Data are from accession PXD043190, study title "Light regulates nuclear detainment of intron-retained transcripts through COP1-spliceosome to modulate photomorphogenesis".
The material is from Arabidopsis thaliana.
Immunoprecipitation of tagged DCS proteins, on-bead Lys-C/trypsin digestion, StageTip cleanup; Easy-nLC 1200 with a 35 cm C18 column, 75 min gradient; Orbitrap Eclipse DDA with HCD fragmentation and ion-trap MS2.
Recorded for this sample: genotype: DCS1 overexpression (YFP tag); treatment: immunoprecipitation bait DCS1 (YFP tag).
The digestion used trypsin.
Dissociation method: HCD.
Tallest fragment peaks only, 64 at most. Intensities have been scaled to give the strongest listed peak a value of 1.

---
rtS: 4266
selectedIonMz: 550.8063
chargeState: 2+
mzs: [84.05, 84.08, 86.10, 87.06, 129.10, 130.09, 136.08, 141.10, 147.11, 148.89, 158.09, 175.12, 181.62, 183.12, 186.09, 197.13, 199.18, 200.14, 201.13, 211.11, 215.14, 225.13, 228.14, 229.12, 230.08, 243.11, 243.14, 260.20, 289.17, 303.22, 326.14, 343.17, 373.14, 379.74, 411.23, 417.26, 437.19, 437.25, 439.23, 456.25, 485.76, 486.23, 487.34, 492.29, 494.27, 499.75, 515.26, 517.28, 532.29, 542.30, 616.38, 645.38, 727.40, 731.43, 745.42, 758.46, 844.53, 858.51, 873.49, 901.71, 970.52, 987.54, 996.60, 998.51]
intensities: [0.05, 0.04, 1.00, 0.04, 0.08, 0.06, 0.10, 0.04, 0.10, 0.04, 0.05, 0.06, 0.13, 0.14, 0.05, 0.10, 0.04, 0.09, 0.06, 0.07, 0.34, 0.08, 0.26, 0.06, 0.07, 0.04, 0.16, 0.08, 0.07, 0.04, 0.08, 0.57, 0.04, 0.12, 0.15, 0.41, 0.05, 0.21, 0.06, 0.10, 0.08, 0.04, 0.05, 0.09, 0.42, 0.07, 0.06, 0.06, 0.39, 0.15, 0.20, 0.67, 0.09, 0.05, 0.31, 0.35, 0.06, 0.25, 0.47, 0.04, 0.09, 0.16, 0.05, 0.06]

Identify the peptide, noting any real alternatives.
LNDLLDNRK [very high]

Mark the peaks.
immonium K-NH3 (84.08), immonium L/I (86.10), immonium N (87.06), y1-H2O (129.10), y1-NH3 (130.09), y1 (147.11), a2 (200.14), DL-CO internal (201.13), b2-NH3 (211.11), b2 (228.14), DL internal (229.12), ND internal (230.08), y2 (303.22), b3-NH3 (326.14), b3 (343.17), y6^2 (379.74), y3 (417.26), y7^2 (437.25), b4-NH3 (439.23), b4 (456.25), y8-NH3^2 (485.76), y8^2 (494.27), y4 (532.29), precursor-NH3^2 (542.30), y5 (645.38), y6 (758.46), y7 (873.49), y8-NH3 (970.52), y8 (987.54)

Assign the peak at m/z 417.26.
At m/z 417.26: y3, corresponding to the last 3 residues (NRK), charge 1+.

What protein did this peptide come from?
ATP synthase subunit b, chloroplastic (atpF, P56759), residues 49 to 57.